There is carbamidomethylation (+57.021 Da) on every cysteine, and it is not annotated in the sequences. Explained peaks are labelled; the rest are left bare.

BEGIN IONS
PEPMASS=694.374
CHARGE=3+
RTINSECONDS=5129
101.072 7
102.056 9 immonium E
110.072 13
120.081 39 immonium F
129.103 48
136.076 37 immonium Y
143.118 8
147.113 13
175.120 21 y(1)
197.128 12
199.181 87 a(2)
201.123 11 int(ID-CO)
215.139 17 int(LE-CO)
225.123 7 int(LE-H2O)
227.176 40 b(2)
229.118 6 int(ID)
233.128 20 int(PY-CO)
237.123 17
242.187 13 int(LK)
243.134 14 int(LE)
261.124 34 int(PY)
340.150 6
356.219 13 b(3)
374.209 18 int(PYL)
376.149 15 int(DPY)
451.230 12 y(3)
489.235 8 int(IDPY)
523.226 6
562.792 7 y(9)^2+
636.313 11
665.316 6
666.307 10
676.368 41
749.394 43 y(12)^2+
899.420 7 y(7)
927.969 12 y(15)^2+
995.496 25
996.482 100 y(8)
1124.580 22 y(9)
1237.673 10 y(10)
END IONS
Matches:
  LLEIDPYLKPYAVDFQ(deam)R (0.90)
Modifications: deamidation on Q16; Elemental formula: C99H149N21O28; Calculated monoisotopic mass: 2080.0881 Da; Protein match: 1,4-alpha-glucan-branching enzyme (GBE1, Q04446); Location: 31-47; Taxon: Homo sapiens; Order not shown by the fragments: I4-D5, P6-Y7, Y11-D14, F15-Q16

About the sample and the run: Taxonomy: Homo sapiens. The sample: material: liver tissue; method: LC-MS/MS, Q Exactive HF. The peptides result from digestion with trypsin. Fragmentation: HCD.